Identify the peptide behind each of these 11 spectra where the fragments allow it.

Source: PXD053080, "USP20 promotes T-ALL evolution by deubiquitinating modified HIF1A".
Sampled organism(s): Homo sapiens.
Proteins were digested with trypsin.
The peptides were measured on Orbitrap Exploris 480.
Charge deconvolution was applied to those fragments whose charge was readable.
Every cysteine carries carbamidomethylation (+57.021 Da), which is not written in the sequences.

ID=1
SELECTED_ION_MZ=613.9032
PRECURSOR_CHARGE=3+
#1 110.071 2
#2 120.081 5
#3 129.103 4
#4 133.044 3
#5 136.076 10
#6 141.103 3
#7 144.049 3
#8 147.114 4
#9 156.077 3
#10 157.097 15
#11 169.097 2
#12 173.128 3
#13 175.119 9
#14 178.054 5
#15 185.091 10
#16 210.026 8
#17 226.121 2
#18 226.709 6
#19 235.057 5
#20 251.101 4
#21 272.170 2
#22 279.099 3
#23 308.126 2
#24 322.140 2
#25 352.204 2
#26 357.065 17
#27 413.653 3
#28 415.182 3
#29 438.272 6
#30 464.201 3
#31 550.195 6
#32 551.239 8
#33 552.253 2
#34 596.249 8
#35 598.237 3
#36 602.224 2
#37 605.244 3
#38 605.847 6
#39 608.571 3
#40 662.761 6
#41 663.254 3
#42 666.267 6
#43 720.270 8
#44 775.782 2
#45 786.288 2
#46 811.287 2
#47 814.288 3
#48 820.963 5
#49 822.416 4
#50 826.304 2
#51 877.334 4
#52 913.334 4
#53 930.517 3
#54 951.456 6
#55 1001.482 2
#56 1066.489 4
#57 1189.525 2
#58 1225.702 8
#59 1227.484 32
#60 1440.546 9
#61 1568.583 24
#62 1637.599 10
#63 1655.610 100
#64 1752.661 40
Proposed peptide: SPSEDEFLSCDSSSDR and a sodium ion in place of a proton (+21.982 Da), position not fixed by the fragments
Match confidence: 90%
Not ruled out: -
Protein match: Ubiquitin carboxyl-terminal hydrolase 20 (USP20, Q9Y2K6)
Fragment ions: 120.081 is immonium F, 133.044 is immonium C(cam), 157.097 is a2, 175.119 is y1, 185.091 is b2, 413.653 is y7^2+, 464.201 is y4, 551.239 is y5, 662.761 is y11^2+, 666.267 is y6, 720.270 is y12^2+, 775.782 is y13-H2O^2+, 786.288 is a7, 814.288 is b7, 826.304 is y7, 913.334 is y8, 1568.583 is y13, 1637.599 is y14-H2O, 1655.610 is y14, 1752.661 is y15

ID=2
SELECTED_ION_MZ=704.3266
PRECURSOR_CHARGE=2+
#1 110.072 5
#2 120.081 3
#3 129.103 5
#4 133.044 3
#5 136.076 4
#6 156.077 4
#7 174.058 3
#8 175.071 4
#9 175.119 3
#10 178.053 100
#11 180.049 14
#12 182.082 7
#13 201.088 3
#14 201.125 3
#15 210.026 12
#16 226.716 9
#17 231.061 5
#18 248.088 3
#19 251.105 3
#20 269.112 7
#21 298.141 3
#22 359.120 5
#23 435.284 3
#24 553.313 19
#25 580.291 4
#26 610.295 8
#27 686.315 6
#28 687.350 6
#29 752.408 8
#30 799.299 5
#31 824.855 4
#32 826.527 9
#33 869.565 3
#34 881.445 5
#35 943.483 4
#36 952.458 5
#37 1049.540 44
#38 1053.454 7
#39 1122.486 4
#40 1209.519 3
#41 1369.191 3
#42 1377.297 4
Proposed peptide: DDQPAEAQPPSPR
Match confidence: 99%
Not ruled out: -
Modified residues: none | Calculated mass: 1406.6426 Da | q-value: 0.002 | Protein match: Ubiquitin carboxyl-terminal hydrolase 20 (USP20, Q9Y2K6)
Fragment ions: 175.119 is y1, 231.061 is b2, 298.141 is int. PAE, 359.120 is b3, 553.313 is y5, 580.291 is y11-H2O^2+, 752.408 is y7, 881.445 is y8, 1049.540 is y10

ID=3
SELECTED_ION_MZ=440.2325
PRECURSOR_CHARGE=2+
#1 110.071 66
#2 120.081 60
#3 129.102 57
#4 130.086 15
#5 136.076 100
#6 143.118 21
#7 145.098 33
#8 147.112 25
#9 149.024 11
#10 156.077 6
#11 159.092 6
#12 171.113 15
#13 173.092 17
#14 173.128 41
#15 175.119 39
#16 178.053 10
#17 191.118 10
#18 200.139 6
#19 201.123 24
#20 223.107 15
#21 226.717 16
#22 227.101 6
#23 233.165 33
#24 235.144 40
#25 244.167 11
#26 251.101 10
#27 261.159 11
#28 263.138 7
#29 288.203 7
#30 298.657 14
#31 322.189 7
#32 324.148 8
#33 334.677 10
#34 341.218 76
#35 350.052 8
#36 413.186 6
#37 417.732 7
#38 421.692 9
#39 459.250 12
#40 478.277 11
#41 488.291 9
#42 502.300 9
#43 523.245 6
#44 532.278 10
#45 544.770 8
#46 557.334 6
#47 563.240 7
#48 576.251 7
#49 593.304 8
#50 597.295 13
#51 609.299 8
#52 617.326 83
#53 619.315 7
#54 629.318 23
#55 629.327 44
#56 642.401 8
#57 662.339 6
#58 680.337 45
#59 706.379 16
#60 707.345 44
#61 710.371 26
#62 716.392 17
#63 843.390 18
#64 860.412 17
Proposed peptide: YVENLNK
Match confidence: 95%
Not ruled out: -
Modified residues: none | Calculated mass: 878.4498 Da | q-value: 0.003 | Protein match: Intermembrane lipid transfer protein VPS13C (VPS13C, Q709C8)
Fragment ions: 129.102 is y1-H2O, 130.086 is y1-NH3, 136.076 is immonium Y, 147.112 is y1, 235.144 is a2, 261.159 is y2, 263.138 is b2, 488.291 is y4, 617.326 is y5, 619.315 is b5, 716.392 is y6

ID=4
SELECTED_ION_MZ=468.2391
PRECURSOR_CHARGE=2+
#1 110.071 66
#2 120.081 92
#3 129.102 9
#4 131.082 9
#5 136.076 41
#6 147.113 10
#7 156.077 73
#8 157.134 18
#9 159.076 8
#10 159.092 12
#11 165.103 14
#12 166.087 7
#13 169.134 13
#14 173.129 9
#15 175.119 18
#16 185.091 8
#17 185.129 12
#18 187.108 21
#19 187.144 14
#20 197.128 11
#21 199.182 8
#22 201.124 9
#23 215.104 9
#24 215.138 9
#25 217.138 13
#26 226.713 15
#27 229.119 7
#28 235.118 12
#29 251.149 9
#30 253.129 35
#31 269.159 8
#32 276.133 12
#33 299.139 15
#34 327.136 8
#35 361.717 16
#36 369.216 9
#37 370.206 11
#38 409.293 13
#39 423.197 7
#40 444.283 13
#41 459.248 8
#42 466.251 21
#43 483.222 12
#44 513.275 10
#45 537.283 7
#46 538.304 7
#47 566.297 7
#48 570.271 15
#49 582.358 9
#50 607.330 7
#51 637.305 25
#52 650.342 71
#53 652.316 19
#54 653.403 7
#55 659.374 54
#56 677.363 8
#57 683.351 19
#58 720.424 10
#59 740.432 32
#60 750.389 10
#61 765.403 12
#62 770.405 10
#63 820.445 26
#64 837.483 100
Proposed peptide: DGLHFLPH
Match confidence: 99%
Not ruled out: -
Modified residues: none | Calculated mass: 934.4661 Da | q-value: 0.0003 | Protein match: Girdin (CCDC88A, Q3V6T2)
Fragment ions: 110.071 is immonium H, 120.081 is immonium F, 156.077 is y1, 235.118 is y2-H2O, 253.129 is y2, 423.197 is b4, 570.271 is b5, 650.342 is y5, 683.351 is b6, 820.445 is y7

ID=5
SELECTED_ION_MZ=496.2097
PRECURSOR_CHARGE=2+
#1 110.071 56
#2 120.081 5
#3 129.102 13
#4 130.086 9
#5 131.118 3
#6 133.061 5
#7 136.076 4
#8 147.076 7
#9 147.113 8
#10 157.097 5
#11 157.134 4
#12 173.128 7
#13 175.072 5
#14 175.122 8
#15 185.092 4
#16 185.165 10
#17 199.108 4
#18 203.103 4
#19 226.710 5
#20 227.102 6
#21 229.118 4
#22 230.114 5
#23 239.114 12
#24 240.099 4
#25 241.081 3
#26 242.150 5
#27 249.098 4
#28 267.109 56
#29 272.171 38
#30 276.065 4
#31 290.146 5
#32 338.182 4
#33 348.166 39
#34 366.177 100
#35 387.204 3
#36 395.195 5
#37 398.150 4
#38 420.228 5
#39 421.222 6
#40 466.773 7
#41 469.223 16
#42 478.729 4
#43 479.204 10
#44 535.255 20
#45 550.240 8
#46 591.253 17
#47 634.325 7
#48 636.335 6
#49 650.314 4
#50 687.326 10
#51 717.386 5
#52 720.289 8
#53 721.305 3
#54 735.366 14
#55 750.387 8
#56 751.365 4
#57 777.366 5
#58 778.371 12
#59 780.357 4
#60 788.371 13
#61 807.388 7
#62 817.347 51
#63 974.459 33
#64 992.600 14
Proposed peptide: SSPEWDDR
Match confidence: 80%
Not ruled out: something else, 20%
Fragment ions: 147.076 is a2, 175.072 is b2, 290.146 is y2, 591.253 is y4, 720.289 is y5, 817.347 is y6

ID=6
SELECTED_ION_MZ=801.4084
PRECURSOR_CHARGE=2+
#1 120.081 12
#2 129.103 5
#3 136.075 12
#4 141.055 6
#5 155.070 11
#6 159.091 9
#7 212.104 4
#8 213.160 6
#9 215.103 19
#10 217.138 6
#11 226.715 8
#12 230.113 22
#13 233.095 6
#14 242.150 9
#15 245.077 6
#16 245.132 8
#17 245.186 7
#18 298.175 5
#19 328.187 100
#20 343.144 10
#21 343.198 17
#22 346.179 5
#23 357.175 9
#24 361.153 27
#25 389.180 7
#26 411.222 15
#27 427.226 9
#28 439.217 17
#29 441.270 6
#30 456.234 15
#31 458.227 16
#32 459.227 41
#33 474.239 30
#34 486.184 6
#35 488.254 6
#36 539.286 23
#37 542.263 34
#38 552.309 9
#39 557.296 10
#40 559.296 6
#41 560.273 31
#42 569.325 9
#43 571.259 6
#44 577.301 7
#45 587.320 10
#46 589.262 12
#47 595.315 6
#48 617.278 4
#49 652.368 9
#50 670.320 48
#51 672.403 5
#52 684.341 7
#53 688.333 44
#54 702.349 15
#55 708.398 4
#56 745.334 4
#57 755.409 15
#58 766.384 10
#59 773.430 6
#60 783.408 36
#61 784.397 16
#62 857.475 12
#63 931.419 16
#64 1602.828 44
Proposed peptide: DESTALQWPSELLI
Match confidence: 70%
Not ruled out: something else, 30%
Fragment ions: 159.091 is immonium W, 245.077 is b2, 245.186 is y2, 486.184 is b5-H2O, 617.278 is b6, 745.334 is b7, 857.475 is y7, 931.419 is b8

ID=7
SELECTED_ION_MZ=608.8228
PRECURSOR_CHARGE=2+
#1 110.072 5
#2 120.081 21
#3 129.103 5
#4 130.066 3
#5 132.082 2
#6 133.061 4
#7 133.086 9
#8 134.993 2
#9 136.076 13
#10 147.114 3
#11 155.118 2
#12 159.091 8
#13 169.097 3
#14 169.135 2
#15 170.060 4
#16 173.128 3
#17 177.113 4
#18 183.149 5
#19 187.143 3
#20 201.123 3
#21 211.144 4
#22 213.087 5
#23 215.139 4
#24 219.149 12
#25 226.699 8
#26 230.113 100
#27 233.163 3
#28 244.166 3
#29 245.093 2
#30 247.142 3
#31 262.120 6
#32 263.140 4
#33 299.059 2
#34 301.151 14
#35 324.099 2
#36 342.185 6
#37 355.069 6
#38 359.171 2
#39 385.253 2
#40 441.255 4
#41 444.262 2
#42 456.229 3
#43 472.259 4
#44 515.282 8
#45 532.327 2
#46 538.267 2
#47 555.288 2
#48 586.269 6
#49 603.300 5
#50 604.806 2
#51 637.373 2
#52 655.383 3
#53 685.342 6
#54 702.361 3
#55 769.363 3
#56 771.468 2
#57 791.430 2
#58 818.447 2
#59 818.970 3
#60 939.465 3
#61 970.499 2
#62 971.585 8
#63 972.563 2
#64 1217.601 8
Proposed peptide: FNPIMVTLAPN
Match confidence: 99%
Not ruled out: -
Modified residues: none | Calculated mass: 1215.6322 Da | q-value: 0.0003 | Protein match: TGF-beta-activated kinase 1 and MAP3K7-binding protein 2 (TAB2, Q9NYJ8)
Fragment ions: 120.081 is immonium F, 133.061 is y1, 169.097 is int. AP, 173.128 is int. VT-CO, 183.149 is int. PI-CO, 187.143 is int. TL-CO, 201.123 is int. VT, 211.144 is int. PI, 213.087 is y2-NH3, 215.139 is int. TL, 230.113 is y2, 245.093 is b2-NH3, 262.120 is b2, 301.151 is y3, 342.185 is int. PIM, 359.171 is b3, 441.255 is int. PIMV, 444.262 is a4, 456.229 is int. NPIM, 472.259 is b4, 515.282 is y5, 586.269 is b5-NH3, 603.300 is b5, 655.383 is int. PIMVTL, 685.342 is b6-NH3, 702.361 is b6, 970.499 is b9-NH3

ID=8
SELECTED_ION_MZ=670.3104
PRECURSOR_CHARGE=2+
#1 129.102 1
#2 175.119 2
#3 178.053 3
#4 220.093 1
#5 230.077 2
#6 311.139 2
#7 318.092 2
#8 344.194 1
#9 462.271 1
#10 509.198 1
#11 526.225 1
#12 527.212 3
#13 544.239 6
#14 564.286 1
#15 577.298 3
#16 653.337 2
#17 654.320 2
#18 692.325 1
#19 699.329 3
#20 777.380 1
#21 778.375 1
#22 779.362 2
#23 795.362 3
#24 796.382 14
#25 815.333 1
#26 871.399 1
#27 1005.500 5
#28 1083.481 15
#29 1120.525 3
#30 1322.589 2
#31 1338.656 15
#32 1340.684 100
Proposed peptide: GKDNEPPGPIDNS
Match confidence: 90%
Not ruled out: -
Modified residues: none | Calculated mass: 1338.6052 Da | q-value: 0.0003 | Protein match: Ubiquitin carboxyl-terminal hydrolase 20 (USP20, Q9Y2K6)
Fragment ions: 220.093 is y2, 318.092 is y3-NH3, 462.271 is int. PPGPI, 526.225 is b5-H2O, 527.212 is b5-NH3, 544.239 is b5, 577.298 is int. PPGPID, 699.329 is y7, 778.375 is y8-H2O, 779.362 is y8-NH3, 795.362 is b8, 796.382 is y8, 1005.500 is b10, 1120.525 is b11

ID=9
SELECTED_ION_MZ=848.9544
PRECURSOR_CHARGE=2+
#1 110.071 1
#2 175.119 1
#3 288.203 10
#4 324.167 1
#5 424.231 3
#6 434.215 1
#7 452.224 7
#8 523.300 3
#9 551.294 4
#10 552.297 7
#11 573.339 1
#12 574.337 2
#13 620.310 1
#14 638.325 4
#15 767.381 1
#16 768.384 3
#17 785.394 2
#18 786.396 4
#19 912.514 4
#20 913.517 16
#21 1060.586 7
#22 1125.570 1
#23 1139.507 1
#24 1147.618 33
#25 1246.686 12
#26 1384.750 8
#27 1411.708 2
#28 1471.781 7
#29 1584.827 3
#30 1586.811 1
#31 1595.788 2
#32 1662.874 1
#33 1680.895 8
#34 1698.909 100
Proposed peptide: INSHVSFPLEGLDLR
Match confidence: 90%
Not ruled out: -
Modified residues: none | Calculated mass: 1695.8944 Da | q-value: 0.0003 | Protein match: Ubiquitin carboxyl-terminal hydrolase 20 (USP20, Q9Y2K6)
Fragment ions: 110.071 is immonium H, 175.119 is y1, 288.203 is y2, 424.231 is a4, 434.215 is b4-H2O, 452.224 is b4, 523.300 is a5, 551.294 is b5, 573.339 is y5, 620.310 is b6-H2O, 638.325 is b6, 767.381 is b7-H2O, 785.394 is b7, 912.514 is y8

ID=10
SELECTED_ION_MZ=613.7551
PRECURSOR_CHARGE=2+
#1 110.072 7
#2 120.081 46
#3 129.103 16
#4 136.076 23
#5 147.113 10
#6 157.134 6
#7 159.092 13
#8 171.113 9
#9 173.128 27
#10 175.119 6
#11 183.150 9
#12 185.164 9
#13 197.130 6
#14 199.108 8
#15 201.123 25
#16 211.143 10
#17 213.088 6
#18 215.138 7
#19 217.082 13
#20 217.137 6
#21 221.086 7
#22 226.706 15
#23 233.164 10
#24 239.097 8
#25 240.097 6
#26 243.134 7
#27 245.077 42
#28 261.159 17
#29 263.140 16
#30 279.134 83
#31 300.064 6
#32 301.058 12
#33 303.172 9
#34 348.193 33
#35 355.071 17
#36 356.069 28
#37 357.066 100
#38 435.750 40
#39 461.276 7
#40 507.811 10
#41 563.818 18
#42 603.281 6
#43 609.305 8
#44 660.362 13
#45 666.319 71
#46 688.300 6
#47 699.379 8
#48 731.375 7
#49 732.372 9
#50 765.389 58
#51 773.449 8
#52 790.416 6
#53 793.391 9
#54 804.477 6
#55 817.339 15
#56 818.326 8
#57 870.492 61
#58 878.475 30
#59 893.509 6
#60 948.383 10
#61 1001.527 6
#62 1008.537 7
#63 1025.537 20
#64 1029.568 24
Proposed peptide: DPEAQFEMPY
Match confidence: 50%
Not ruled out: something else, 50%
Fragment ions: 120.081 is immonium F, 136.076 is immonium Y, 213.088 is b2, 279.134 is y2, 688.300 is b6, 817.339 is b7, 948.383 is b8

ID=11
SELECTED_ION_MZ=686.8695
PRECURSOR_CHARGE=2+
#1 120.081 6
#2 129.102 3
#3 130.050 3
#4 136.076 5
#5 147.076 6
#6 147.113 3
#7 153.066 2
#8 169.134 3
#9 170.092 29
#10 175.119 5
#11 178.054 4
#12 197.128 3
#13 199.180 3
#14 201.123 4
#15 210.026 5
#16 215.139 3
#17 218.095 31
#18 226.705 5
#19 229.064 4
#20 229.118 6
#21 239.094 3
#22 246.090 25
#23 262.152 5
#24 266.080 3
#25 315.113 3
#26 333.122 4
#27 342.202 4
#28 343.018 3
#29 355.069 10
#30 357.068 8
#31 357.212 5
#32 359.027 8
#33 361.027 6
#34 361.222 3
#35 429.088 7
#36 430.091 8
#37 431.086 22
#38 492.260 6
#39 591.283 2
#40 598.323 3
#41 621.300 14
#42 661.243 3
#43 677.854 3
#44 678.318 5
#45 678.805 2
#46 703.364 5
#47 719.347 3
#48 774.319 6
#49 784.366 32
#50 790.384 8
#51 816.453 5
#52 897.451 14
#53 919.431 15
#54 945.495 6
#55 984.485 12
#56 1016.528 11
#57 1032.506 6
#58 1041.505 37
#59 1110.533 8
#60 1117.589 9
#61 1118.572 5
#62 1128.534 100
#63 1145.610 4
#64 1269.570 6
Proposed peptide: AAITAEIQDIEAK
Match confidence: 90%
Not ruled out: -
Modified residues: none | Calculated mass: 1371.7246 Da | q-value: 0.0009 | Protein match: E3 ubiquitin-protein ligase HERC2 (HERC2, O95714)
Fragment ions: 129.102 is y1-H2O, 147.113 is y1, 201.123 is y2-NH3, 357.212 is b4, 677.854 is p-H2O^2+, 703.364 is y6, 816.453 is y7, 945.495 is y8, 1016.528 is y9, 1117.589 is y10